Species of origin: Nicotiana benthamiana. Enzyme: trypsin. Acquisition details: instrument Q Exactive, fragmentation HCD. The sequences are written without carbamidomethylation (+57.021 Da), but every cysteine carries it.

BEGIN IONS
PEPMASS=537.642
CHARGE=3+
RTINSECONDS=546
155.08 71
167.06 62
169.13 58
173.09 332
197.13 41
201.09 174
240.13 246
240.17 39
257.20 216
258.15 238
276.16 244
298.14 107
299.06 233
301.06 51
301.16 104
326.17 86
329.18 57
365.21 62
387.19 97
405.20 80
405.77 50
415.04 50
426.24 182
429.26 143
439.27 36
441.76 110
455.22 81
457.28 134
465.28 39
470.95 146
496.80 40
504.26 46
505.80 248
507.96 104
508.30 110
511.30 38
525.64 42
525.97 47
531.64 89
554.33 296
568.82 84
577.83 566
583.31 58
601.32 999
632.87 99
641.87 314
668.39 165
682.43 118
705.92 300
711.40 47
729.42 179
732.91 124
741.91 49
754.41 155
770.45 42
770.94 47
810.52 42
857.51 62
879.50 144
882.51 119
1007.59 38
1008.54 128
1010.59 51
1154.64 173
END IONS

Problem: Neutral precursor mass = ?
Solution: The value is 1609.904 Da, the product of (m/z − 1.00728) and 3.

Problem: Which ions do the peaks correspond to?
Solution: 169.13 = internal-PV-CO | 173.09 = a2 | 197.13 = internal-PV | 201.09 = b2 | 257.20 = internal-KK | 258.15 = y2-H2O | 276.16 = y2 | 298.14 = internal-PAE | 301.16 = y5++ | 326.17 = internal-PVE | 329.18 = b3 | 365.21 = y6++ | 387.19 = y3-H2O | 405.20 = y3 | 426.24 = internal-KPAE | 429.26 = y7++ | 439.27 = b4-H2O | 441.76 = b8++ | 455.22 = internal-PVEE | 457.28 = b4 | 470.95 = y12+++ | 496.80 = b9-H2O++ | 504.26 = y4 | 505.80 = b9++ | 531.64 = prec-H2O+++ | 554.33 = b5 | 568.82 = y10-H2O++ | 577.83 = y10++ | 583.31 = y5-H2O | 601.32 = y5 | 632.87 = y11-H2O++ | 641.87 = y11++ | 668.39 = b12++ | 705.92 = y12++ | 711.40 = y6-H2O | 729.42 = y6 | 732.91 = b13++ | 754.41 = b7 | 770.45 = y13++ | 857.51 = y7 | 882.51 = b8 | 1154.64 = y10

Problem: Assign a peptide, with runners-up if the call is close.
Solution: {"AEKKPAEKKPVEEK": "high, 99%"}